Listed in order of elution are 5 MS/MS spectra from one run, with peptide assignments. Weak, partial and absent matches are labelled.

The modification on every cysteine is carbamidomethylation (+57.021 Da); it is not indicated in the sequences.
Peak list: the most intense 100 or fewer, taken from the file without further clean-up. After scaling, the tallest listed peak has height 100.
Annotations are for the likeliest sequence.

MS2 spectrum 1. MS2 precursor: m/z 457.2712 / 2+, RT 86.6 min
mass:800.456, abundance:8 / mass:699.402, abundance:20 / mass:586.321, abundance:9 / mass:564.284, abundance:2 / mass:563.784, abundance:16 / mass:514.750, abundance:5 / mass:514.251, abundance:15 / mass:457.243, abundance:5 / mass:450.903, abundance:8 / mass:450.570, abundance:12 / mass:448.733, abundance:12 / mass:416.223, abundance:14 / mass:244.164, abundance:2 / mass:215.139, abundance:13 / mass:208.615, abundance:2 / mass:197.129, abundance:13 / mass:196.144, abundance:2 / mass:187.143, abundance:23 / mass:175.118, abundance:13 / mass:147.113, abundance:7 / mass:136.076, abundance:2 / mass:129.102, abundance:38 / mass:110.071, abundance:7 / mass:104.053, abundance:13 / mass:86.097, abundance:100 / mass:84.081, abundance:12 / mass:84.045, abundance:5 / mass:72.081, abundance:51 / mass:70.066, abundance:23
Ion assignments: immonium P 70.07 | immonium K-NH3 84.08 | immonium L/I 86.10 | y1-H2O 129.10 | y1 147.11 | a2 187.14 | b2-H2O 197.13 | b2 215.14 | y2 244.16 | y5 586.32 | y6 699.40 | y7 800.46
Peptide call: ITLIDNPK [99%]

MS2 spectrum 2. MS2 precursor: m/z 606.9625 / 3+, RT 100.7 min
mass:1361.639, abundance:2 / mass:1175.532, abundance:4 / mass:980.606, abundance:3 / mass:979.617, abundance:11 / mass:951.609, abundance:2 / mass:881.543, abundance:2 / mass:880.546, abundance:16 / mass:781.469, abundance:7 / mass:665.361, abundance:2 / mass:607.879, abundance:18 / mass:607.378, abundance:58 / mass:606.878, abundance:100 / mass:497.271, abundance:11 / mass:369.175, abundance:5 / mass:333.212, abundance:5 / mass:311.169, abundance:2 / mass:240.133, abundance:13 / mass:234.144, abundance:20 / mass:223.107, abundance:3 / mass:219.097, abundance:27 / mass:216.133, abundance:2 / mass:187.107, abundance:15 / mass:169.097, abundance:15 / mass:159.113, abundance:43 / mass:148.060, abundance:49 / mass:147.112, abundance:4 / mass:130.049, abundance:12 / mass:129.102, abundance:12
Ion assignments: y1-H2O 130.05 | y1 148.06 | a2 159.11 | b2-H2O 169.10 | b2 187.11 | y2 219.10 | int. APA 240.13 | int. APAA 311.17 | int. PAEA 369.18 | b13 1361.64
Peptide call: SVSYEEAVKPAEAPAAAE [60%]

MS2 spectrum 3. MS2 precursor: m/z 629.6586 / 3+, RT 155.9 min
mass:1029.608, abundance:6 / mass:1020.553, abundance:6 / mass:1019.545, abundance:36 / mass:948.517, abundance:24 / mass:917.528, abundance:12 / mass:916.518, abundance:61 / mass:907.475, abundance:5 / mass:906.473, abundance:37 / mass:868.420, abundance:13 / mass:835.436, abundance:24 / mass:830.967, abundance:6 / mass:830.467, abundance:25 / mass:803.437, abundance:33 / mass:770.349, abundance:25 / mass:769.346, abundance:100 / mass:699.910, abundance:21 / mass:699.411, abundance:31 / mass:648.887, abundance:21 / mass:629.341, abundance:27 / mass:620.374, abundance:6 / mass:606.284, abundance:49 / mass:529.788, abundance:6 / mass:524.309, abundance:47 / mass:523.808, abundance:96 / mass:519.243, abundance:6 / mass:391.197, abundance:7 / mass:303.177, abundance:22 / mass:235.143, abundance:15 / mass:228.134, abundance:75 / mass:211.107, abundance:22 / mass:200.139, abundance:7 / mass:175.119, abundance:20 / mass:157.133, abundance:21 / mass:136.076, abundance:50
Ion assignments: immonium Y 136.08 | y1 175.12 | b2 200.14 | int. LGG 228.13 | y3 303.18 | y6 606.28 | y7 769.35 | y7 M+1 770.35 | y8 868.42 | b10 906.47 | b10 M+1 907.48 | b11 1019.55 | b11 M+1 1020.55
Peptide call: KASSFSALGGLVYSTDAGR [90%]

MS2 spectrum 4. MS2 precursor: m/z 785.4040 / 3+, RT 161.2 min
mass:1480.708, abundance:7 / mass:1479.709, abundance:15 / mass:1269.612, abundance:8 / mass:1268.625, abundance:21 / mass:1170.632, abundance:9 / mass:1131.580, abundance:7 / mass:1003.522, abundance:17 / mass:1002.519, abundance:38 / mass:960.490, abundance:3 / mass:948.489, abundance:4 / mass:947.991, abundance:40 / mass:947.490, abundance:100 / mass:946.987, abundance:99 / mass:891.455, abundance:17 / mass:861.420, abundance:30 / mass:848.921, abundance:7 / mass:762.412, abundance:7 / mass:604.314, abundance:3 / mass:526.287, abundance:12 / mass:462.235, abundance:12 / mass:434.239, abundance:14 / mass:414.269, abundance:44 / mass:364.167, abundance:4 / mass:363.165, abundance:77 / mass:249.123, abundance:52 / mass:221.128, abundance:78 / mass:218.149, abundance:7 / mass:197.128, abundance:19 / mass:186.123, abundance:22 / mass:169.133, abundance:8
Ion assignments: int. VP-CO 169.13 | int. VP 197.13 | y2 218.15 | a2 221.13 | b2 249.12 | b3 363.17 | b3 M+1 364.17 | y4 414.27 | a4 434.24 | b4 462.24 | y5-NH3 526.29 | y15++ 848.92 | y17++ 946.99 | y17++ M+1 947.49 | y17++ M+2 947.99 | y17++ M+3 948.49 | y9 1002.52 | y9 M+1 1003.52 | y11 1268.63
Peptide call: TFNVPVITDVHEPYQAEPVAK [90%]

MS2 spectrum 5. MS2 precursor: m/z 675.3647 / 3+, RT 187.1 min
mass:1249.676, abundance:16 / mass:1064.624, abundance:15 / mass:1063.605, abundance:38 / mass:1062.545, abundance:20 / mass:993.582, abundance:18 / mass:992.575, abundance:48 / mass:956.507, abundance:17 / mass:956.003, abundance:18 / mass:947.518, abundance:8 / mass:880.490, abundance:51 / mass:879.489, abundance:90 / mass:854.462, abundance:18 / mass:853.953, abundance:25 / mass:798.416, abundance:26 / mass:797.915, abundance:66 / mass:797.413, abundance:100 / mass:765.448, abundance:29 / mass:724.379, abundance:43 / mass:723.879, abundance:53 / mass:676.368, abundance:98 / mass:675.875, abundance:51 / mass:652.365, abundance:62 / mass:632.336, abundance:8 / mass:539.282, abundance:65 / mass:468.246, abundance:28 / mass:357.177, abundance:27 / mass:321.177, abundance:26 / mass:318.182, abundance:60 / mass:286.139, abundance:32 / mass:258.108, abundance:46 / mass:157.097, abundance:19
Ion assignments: b3 318.18 | int. LEN 357.18 | b11++ 539.28 | y5 632.34 | y14++ 723.88 | y14++ M+1 724.38 | y15++ 797.41 | y15++ M+1 797.92 | y15++ M+2 798.42 | y16++ 853.95 | y16++ M+1 854.46 | y8 947.52 | y18++ 956.00 | y18++ M+1 956.51 | y9 1062.55
Peptide call: LGFLFGAGAKDTTLENTLR [90%]

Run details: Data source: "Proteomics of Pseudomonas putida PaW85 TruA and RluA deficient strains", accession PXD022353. The sample is from Pseudomonas putida KT2440. Sample conditions: strain: PaW85 (KT2440 isogenic); material: whole cells; genotype: wild type; medium: M9 glucose + casamino acids; time: mid-log phase. Digestion protease: trypsin. The instrument used was LTQ Orbitrap XL.